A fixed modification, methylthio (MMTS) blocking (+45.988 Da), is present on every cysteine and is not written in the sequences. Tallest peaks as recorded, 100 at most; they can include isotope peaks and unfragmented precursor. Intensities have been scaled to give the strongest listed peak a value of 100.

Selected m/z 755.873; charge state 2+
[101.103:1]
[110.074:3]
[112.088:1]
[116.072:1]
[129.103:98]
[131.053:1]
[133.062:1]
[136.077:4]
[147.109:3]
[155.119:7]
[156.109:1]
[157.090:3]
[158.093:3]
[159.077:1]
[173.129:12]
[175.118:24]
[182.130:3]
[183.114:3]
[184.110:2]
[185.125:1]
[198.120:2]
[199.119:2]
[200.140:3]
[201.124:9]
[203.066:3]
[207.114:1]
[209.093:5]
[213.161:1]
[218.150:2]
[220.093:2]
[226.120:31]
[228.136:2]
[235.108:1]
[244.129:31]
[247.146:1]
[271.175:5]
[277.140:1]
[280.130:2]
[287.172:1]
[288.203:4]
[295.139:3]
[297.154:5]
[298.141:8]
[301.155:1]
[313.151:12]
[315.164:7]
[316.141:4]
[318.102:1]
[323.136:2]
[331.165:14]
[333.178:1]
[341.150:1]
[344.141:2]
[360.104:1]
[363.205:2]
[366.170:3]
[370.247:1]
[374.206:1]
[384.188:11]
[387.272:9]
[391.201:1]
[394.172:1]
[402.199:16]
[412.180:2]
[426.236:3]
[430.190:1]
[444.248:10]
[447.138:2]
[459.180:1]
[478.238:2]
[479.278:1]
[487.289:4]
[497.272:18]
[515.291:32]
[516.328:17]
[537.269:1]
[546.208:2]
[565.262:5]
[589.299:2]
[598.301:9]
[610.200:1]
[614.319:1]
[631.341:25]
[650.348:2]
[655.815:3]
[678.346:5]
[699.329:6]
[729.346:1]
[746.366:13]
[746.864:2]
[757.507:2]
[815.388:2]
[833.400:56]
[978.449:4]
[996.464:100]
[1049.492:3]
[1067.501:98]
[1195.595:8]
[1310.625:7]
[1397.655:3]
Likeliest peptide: ISDKAYSDDEVIR (prob. 99%)
Formula: C64H103N17O25
Calculated mass: 1509.7311 Da
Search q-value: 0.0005
Residues the ladder does not order: D9-E10
Peak identities: 112.088: imm. R-NH3; 136.077: imm. Y; 158.093: y1-NH3; 173.129: a2; 175.118: y1; 183.114: b2-H2O; 200.140: internal-KA; 201.124: b2; 203.066: internal-SD; 207.114: internal-AY-CO; 213.161: internal-VI; 235.108: internal-AY; 244.129: internal-DK; 271.175: y2-NH3; 288.203: y2; 298.141: b3-H2O; 315.164: internal-DKA; 331.165: b6-NH3++; 360.104: internal-DDE; 363.205: internal-KAY; 370.247: y3-NH3; 387.272: y3; 402.199: internal-SDKA; 426.236: b4-H2O; 444.248: b4; 447.138: internal-SDDE; 497.272: b5-H2O; 589.299: y10-H2O++; 598.301: y10++; 614.319: y5-NH3; 631.341: y5; 650.348: a6; 655.815: y11++; 678.346: b6; 699.329: y12++; 729.346: y6-NH3; 746.366: y6; 815.388: y7-H2O; 833.400: y7; 978.449: y8-H2O; 996.464: y8; 1049.492: y9-H2O; 1067.501: y9; 1195.595: y10; 1310.625: y11; 1397.655: y12

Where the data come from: The sample derives from Solanum tuberosum. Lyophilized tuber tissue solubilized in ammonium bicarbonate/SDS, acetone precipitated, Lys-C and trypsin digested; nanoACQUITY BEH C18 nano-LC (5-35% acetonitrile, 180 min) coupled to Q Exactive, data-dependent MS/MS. The sample: material: tuber tissue. Proteins were cut into peptides with trypsin. The mass spectrometer was Q Exactive.